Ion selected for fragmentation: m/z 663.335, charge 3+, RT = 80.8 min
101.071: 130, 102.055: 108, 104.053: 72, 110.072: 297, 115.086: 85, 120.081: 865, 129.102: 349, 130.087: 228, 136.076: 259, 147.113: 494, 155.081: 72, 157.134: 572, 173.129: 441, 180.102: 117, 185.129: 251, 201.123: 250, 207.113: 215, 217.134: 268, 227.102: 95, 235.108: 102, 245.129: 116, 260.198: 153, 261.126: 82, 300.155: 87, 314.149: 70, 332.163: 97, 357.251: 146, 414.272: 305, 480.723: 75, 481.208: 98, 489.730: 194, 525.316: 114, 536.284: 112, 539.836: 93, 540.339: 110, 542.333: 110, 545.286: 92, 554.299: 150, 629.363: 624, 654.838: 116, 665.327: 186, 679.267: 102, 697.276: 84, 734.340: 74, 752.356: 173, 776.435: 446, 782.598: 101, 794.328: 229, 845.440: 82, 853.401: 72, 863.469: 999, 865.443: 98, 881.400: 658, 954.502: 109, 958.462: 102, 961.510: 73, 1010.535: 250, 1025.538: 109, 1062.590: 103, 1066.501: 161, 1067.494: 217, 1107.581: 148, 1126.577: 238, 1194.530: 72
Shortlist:
* ALDVHESEPFSFSQGPLK [0.99]
Chemical formula: C90H134N22O29
Theoretical neutral mass: 1986.9687 Da
Explained intensity: 73%
Bond coverage: 15 of 17
Source protein: C-terminal-binding protein 1 (Ctbp1, O88712)
Residues: 288-305
Neutral mass: 1986.983 Da
Fragment annotation: 147.113 y1, 260.198 y2, 357.251 y3, 414.272 y4, 542.333 y5, 629.363 y6, 776.435 y7, 863.469 y8, 1010.535 y9, 1107.581 y10, 554.299 y10(2+), 185.129 b2, 300.155 b3, 536.284 b5, 665.327 b6, 752.356 b7, 881.400 b8, 489.730 b9(2+), 129.102 y1-H2O, 130.087 y1-NH3, 545.286 y10-H2O(2+), 734.340 b7-H2O, 480.723 b9-H2O(2+), 1194.530 b11-H2O, 157.134 a2, 853.401 a8, 155.081 int. GP, 207.113 int. FS-CO, 217.134 int. PF-CO, 227.102 int. EP, 235.108 int. FS, 245.129 int. PF, 314.149 int. PFS-H2O, 332.163 int. PFS, 481.208 int. DVHE, 101.071 Q immonium, 102.055 E immonium, 110.072 H immonium, 120.081 F immonium

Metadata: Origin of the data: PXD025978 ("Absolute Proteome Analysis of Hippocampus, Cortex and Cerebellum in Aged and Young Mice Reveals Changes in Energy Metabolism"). The specimen is from Mus musculus. The sample: strain: C57BL/10J; extract: SDS lysate, MED FASP LysC and trypsin digest. Proteins were proteolysed with trypsin. Which instrument and fragmentation? Q Exactive HF and HCD.